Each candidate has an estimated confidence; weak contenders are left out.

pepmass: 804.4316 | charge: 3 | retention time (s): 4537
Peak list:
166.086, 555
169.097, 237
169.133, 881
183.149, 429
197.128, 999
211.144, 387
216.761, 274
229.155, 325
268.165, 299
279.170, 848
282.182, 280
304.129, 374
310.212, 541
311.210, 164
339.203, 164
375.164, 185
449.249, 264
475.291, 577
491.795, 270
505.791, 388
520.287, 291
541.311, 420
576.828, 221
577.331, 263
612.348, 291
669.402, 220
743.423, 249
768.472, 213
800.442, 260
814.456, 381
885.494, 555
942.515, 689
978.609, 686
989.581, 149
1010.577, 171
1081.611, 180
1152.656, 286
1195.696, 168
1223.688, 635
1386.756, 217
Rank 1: AAPLARYAAGPLAYSAGYTAPVLF
Confidence: 90%
Other possibilities: -
Chemical formula: C115H171N27O30; Monoisotopic mass: 2410.2685 Da; Mass error: +1.8 ppm; Bond coverage: 11 of 23; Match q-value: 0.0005; Neutral mass: 2410.273 Da
Annotated peaks: 166.09: y1, 279.17: y2, 475.29: y4, 743.42: b7, 814.46: b8, 885.49: b9, 942.52: b10, 520.29: b11^2, 1152.66: b12, 576.83: b12^2, 1223.69: b13, 612.35: b13^2, 1386.76: b14, 1195.70: a13, 268.17: int(GPL), 282.18: int(APL), 310.21: int(PVL), 339.20: int(AGPL), 577.33: b12^2 M+1

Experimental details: Organism of origin: Hermetia illucens. The study looks for antimicrobial peptides that black soldier fly larvae make when challenged with the sulfate-reducing bacterium Desulfovibrio vulgaris. Fifth-instar larvae injected with D. vulgaris were compared with untreated control larvae by peptidomics, and upregulated peptides were screened as antimicrobial candidates. Recorded for this sample: material: whole larvae; time: fifth-instar larvae, 24 h after challenge; treatment: untreated control; extract: 8 M urea lysate, ultrafiltration filtrate (peptides). Protease digestion: not performed. Acquisition: HCD on Q Exactive HF-X.